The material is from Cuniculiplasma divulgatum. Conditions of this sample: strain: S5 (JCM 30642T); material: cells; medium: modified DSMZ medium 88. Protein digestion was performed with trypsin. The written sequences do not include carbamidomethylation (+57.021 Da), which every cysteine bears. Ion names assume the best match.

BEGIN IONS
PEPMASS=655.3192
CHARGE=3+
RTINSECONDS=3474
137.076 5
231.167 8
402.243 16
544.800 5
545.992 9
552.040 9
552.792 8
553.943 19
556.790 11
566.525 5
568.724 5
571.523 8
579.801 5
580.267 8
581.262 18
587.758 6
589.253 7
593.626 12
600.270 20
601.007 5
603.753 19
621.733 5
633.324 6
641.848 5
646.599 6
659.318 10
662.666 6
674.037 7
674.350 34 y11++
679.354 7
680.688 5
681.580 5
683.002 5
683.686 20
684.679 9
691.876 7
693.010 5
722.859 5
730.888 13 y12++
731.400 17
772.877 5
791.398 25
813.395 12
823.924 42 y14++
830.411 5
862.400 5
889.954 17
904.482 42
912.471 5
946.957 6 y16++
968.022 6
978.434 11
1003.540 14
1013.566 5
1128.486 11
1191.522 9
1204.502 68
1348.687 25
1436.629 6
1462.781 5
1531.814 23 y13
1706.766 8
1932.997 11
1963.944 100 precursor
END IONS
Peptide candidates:
1. ADMDALPIREENDISFK (90%)
PTMs: none
Chemical formula: C84H134N22O30S
Monoisotopic mass: 1962.9357 Da
Mass error: +0.0 ppm
Explained intensity: 26%
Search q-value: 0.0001
Protein match: Carboxypeptidase (CPM_0649, A0A1N5TRZ1)
Protein positions: 72-88
Precursor neutral mass: 1962.936 Da